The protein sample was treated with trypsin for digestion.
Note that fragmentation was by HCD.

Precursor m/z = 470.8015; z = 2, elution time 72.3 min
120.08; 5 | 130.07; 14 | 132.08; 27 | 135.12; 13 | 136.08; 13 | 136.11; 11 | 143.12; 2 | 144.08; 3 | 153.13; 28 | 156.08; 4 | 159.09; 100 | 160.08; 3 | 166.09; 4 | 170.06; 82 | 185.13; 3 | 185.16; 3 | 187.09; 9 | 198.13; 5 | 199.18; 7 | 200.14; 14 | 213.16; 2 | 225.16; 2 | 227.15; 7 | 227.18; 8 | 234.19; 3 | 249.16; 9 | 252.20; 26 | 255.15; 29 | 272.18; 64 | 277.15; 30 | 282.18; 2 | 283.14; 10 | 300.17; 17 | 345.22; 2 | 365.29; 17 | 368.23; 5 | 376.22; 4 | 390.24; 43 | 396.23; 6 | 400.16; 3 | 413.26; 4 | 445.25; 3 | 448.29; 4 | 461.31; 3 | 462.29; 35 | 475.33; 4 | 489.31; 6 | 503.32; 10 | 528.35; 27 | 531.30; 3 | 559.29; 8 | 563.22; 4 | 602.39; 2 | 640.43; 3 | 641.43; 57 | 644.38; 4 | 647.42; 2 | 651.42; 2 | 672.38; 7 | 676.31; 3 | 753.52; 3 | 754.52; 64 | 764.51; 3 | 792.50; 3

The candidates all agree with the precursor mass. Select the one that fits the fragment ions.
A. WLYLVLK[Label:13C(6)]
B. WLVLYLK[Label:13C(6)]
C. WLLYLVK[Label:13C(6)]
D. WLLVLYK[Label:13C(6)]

(C)
Ion types: b and y; matched: 5 for A, 4 for B, 8 for C and 6 for D.

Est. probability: 99%
Matched peaks:
153.13: y1
252.20: y2
365.29: y3
528.35: y4
641.43: y5
754.52: y6
300.17: b2
413.26: b3
135.12: y1-H2O
136.11: y1-NH3
234.19: y2-H2O
272.18: a2
462.29: p-NH3++
185.16: internal-LV-CO
199.18: internal-LL-CO
213.16: internal-LV
227.18: internal-LL
249.16: internal-LY-CO
277.15: internal-LY
376.22: internal-YLV
390.24: internal-LLY
489.31: internal-LYLV
503.32: internal-LLYL
136.08: immonium Y
159.09: immonium W